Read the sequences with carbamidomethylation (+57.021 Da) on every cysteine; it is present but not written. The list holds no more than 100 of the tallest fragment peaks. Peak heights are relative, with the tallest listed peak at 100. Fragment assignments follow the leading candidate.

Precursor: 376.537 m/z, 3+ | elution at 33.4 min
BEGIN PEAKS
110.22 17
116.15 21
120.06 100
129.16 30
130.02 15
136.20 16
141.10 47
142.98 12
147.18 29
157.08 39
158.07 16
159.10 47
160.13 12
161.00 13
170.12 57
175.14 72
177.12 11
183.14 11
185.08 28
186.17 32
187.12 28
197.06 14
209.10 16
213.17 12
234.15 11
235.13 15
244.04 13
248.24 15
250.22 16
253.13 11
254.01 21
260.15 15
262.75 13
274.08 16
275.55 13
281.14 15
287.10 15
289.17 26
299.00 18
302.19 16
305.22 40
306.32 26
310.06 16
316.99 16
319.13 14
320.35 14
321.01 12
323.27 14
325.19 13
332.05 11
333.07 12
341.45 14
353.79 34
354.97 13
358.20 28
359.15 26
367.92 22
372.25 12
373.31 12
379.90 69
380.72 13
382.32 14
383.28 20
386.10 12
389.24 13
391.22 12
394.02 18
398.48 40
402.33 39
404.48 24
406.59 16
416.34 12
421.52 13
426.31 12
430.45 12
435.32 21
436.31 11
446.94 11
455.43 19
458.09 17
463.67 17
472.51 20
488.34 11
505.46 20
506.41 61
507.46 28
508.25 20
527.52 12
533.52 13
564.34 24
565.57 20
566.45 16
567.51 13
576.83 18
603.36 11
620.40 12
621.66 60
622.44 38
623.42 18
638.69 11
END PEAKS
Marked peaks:
ion	m/z
immonium H	110.22
immonium F	120.06
a2 or y1-H2O	157.08
y1	175.14
y6^2+	379.90
y8^2+	472.51
y4	506.41
y5	621.66
Peptide call: LANAHDFIAR
Assignment confidence: confident, 99%
Mods: none; Chemical formula: C50H78N16O14; Calculated monoisotopic mass: 1126.5883 Da; Intensity explained: 20%; Bond coverage: 5 of 9; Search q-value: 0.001; Neutral mass: 1126.589 Da

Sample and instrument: The sample is from Methylorubrum extorquens PA1. Protein cleavage by trypsin. The peptide ions were fragmented by HCD; the mass spectrometer was Orbitrap Fusion. Fragment m/z values are accurate only to about 0.5.